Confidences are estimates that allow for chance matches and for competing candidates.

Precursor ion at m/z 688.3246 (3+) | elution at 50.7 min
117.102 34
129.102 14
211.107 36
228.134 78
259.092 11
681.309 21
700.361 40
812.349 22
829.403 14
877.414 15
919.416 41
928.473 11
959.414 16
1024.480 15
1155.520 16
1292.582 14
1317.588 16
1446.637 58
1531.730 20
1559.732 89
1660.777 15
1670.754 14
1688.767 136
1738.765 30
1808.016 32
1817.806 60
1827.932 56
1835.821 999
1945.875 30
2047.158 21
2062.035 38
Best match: VQPGQNFHMFTKEELEE
Confidence: highly likely
Mods: none
Monoisotopic mass: 2061.9466 Da
Explained intensity: 66%
Backbone bonds with an ion: 6 of 16
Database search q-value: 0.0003
Protein match: Proteasome subunit alpha type-5 (PSMA5, Q5E987)
Organism: Bos taurus
Order not shown by the fragments: V1-Q2, G4-F7, T11-E17
Fragment annotation: b2-NH3 at 211.107; b2 at 228.134; y2-H2O at 259.092; internal-PGQNFH at 681.309; y7 at 877.414; y8 at 1024.480; y9 at 1155.520; y10 at 1292.582; y14 at 1738.765; y15-H2O at 1817.806; y15 at 1835.821; y16-H2O at 1945.875

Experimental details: The sample was taken from Bos taurus. Sample preparation did not include digestion with a protease.